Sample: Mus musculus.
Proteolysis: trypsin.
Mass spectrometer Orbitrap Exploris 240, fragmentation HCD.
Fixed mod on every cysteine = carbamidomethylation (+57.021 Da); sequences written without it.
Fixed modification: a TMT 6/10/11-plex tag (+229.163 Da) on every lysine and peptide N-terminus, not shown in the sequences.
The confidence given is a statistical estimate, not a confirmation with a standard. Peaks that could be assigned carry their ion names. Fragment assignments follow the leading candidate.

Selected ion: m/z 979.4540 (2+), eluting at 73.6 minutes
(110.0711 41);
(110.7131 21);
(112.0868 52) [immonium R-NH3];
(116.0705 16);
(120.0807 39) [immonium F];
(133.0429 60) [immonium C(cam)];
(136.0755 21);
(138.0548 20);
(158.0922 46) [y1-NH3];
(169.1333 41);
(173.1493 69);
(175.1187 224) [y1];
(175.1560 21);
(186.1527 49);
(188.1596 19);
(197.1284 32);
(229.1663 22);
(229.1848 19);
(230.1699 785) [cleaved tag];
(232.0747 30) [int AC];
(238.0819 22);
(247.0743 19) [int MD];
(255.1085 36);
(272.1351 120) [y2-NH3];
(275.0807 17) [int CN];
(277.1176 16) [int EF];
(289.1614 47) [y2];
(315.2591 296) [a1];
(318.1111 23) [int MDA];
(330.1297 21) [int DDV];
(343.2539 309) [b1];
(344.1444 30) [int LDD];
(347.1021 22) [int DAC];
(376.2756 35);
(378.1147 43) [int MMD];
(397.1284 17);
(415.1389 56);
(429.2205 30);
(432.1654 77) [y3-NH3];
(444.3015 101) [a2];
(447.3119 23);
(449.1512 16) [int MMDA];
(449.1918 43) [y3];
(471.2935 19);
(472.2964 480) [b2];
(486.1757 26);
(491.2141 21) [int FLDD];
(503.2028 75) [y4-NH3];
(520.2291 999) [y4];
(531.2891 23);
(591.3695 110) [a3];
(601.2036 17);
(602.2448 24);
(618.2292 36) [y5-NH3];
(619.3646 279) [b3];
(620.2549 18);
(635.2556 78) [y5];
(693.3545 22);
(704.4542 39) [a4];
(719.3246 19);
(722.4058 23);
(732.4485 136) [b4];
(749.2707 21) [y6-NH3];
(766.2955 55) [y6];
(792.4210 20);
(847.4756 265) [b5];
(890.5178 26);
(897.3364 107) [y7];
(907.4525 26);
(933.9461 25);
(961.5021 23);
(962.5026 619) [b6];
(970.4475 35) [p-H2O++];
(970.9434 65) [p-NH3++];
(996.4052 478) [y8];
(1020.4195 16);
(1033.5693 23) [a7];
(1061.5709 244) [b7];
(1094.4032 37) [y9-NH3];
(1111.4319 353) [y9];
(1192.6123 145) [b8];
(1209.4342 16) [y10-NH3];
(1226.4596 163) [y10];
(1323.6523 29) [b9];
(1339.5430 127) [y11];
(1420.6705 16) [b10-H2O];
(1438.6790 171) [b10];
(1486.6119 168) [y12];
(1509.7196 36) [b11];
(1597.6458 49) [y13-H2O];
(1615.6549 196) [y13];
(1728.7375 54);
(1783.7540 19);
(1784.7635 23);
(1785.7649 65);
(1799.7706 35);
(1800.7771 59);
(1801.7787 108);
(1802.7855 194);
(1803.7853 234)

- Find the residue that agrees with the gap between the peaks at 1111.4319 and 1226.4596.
  The peaks are 115.0277 apart, matching aspartate (D) with residue mass 115.0269.

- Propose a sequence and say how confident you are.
  IEFLDDVMMDACNR
Certainty: secure, 99%
Other candidates: none found
Another precursor seems to contribute: YGGWVDQNSPVLLDEPVLGSMAK (3+, m/z 978.52): 376.28 -> y1, 447.31 -> y2, 693.35 -> b4, 722.41 -> y5, 792.42 -> b5, 907.45 -> b6